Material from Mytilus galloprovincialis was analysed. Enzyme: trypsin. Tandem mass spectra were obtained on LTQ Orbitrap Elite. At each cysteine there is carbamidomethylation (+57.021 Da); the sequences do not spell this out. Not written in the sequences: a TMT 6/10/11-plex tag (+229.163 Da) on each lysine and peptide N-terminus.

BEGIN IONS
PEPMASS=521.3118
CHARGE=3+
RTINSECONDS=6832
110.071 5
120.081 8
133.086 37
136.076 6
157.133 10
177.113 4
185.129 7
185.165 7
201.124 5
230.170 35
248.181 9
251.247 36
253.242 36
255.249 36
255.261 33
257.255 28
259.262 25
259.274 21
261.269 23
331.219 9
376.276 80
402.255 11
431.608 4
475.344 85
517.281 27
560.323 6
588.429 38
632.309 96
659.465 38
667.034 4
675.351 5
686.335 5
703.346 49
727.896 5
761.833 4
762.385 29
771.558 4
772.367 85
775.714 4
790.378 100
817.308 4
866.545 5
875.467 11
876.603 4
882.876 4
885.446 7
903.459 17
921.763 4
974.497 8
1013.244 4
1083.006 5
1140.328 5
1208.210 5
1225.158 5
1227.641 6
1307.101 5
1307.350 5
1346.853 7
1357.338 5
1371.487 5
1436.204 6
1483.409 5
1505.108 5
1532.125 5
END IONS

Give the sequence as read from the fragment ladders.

Precursor record: m/z 521.3118 | charge 3+ | neutral mass 1560.914 Da.

y ladder from the C-terminus, baseline water + proton = 19.018:
y1 376.276: +357.258 = K(+229.16)
y2 475.344: +99.068 = V
y3 588.429: +113.085 = L/I
y4 659.465: +71.036 = A
Gap between the last y ion and the whole peptide (MH+): 902.46 = a gap (residues unknown)

b ions: N-terminus first, starting mass one proton (1.007):
b1 331.219: +330.212 = T with the terminal +229.16
b2 402.255: +71.036 = A
b3 517.281: +115.026 = D
b4 632.309: +115.028 = D
b5 703.346: +71.037 = A
b6 790.378: +87.032 = S
b7 903.459: +113.081 = L/I
b8 974.497: +71.038 = A
Subtracting water and the last b ion from MH+: 569.41 = a gap (residues unknown)

Peptide matched to the spectrum: TADDASLALVK, computed mass 1560.913 Da. The masses do not tell L from I, so that choice is not read from the ladders.

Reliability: high
Matched peaks: 157.133: int LA-CO, 185.129: int LA, 201.124: int SL, 230.170: tag ion, 331.219: b_1+, 376.276: y_1+, 402.255: b_2+, 475.344: y_2+, 517.281: b_3+, 588.429: y_3+, 632.309: b_4+, 659.465: y_4+, 675.351: a_5+, 703.346: b_5+, 762.385: a_6+, 772.367: b_6-H2O+, 790.378: b_6+, 875.467: a_7+, 885.446: b_7-H2O+, 903.459: b_7+, 974.497: b_8+